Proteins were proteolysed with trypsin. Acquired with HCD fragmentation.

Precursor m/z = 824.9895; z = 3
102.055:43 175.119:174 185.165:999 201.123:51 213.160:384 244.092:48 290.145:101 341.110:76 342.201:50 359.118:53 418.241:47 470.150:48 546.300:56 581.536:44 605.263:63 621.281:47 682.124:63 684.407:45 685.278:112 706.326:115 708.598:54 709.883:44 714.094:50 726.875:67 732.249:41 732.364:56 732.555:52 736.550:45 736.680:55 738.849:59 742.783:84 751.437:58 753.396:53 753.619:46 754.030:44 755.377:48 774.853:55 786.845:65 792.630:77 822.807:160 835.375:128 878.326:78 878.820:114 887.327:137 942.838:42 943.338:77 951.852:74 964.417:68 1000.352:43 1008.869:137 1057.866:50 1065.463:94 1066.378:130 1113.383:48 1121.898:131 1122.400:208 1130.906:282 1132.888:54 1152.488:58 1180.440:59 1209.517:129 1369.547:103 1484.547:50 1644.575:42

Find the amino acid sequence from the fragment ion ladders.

Precursor: m/z 824.9895; charge: 3+; neutral mass: 2471.947 Da.

The y series is read from the C-terminus and starts from water plus a proton (19.018):
y1 175.119: +156.101 = R
y2 290.145: +115.026 = D
y3 418.241: +128.096 = K
y4 546.300: +128.059 = Q
y5 706.326: +160.026 = C(+57.02)
y6 835.375: +129.049 = E
y7 964.417: +129.042 = E
y8 1065.463: +101.046 = T
y9 1152.488: +87.025 = S
y10 1209.517: +57.029 = G
y11 1369.547: +160.030 = C(+57.02)
What is left from the last y ion to MH+: 1103.41 = a gap, not read here

Reading the b ions from the N-terminus, with a proton (1.007) as the start:
b2 213.160: +212.153 = a gap consistent with L/I + V
b3 342.201: +129.041 = E

Joining the ladders at b 342.201 and y 1369.547: 762.21 = a gap, not read here

Sequence with mass gaps: <gap 212.153>E<gap 762.21>C(cam)GSTEEC(cam)QKDR.

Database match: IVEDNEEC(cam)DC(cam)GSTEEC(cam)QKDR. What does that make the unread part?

The gap of 212.153 is IV, calculated 212.152.
The gap of 762.21 is DNEEC(cam)D, calculated 762.213.
Calculated mass 2471.948 Da; observed 2471.947 Da.

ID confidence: secure
Identified fragments: a2 = 185.165, b2 = 213.160, y18²⁺ = 1130.906, y18-NH3²⁺ = 1122.400, y1 = 175.119, y13²⁺ = 822.807, y14²⁺ = 887.327, y16²⁺ = 1008.869, y18-H2O²⁺ = 1121.898, y17²⁺ = 1066.378, y10 = 1209.517, y6 = 835.375, y5 = 706.326, y14-NH3²⁺ = 878.820, y11²⁺ = 685.278, y11 = 1369.547, y2 = 290.145, y8 = 1065.463, y12²⁺ = 742.783, y14-H2O²⁺ = 878.326, y15-NH3²⁺ = 943.338, int(EDN-H2O) = 341.110, y15²⁺ = 951.852, y7 = 964.417, y10²⁺ = 605.263, y19²⁺ = 1180.440, y9 = 1152.488, y4 = 546.300, int(EDN) = 359.118, y17-NH3²⁺ = 1057.866, b3 = 342.201, int(NE) = 244.092, y3 = 418.241, immonium E = 102.055, y16-NH3²⁺ = 1000.352, y15-H2O²⁺ = 942.838